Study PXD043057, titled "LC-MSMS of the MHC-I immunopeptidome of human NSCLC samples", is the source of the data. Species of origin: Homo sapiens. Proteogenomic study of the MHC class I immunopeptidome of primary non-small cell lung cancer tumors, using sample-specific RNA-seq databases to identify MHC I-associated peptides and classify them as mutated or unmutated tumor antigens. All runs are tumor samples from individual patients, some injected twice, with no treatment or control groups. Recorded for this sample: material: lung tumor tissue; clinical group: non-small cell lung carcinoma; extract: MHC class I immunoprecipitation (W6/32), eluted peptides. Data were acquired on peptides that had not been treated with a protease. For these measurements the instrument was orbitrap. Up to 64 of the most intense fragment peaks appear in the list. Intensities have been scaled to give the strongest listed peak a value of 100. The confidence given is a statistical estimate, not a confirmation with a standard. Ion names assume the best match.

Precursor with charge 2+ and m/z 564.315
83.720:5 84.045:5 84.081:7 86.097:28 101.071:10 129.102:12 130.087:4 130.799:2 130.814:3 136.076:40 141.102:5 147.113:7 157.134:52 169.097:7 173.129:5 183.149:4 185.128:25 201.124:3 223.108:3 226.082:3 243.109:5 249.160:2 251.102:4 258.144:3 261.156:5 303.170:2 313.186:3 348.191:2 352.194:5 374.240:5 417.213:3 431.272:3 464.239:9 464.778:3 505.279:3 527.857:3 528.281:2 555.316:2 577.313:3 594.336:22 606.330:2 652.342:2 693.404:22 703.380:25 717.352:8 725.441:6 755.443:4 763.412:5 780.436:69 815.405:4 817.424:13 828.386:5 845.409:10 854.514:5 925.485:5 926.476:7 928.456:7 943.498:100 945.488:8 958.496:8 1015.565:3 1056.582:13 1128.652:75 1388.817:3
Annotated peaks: 147.113: y1, 431.272: y3, 594.336: y4, 693.404: y5, 780.436: y6, 943.498: y7, 1056.582: y8, 185.128: b2, 348.191: b3, 129.102: y1-H2O, 130.087: y1-NH3, 258.144: y2-NH3, 577.313: y4-NH3, 763.412: y6-NH3, 925.485: y7-H2O, 926.476: y7-NH3, 417.213: b4-H2O, 157.134: a2, 223.108: internal YS-CO, 251.102: internal YS, 84.045: Imm-Q-NH3, 84.081: Imm-K-NH3, 86.097: Imm-L/I, 101.071: Imm-Q, 136.076: Imm-Y
Proposed peptides:
* ALYSVYRQK, 99%
Elemental formula: C52H82N14O14; Calculated monoisotopic mass: 1126.6135 Da; Explained intensity: 62%; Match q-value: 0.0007; From protein: Mitochondrial ubiquitin ligase activator of NFKB 1 (MUL1, Q969V5); Residues: 24-32; Species: Homo sapiens; Order not fixed by the main ion series: R7-Q8
Likely also present: AIQNPTMINK/2 at m/z 565.31, with 261.156: y2, 313.186: b3, 374.240: y3, 505.279: y4, 606.330: y5, 703.380: y6, 817.424: y7